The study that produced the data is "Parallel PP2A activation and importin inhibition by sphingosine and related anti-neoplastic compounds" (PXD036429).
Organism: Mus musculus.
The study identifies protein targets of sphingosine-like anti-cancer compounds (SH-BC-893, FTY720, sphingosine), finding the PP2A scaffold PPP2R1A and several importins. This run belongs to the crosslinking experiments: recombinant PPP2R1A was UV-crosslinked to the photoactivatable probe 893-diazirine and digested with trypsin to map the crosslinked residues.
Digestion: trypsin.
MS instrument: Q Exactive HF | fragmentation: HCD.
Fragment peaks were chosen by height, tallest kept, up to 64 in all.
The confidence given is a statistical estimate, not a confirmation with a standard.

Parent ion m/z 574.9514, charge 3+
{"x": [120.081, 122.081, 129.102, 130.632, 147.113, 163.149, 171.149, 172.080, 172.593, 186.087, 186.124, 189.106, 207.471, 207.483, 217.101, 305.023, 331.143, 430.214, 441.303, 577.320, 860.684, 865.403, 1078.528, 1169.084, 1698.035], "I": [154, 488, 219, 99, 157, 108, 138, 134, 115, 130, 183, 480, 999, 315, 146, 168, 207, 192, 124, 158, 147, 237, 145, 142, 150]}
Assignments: 129.102 is y1-H2O; 147.113 is y1; 189.106 is a2; 217.101 is b2; 331.143 is b3; 430.214 is b4; 577.320 is y5; 865.403 is y8
Proposed peptides:
1) CINVLSEVCGQDITTK	90%
Formula: C71H123N19O26S2; Intensity explained: 32%; Bond coverage: 6 of 15; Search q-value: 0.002; Residues whose order the peaks leave open: C1-I2, L5-V8, C9-Q11, D12-T15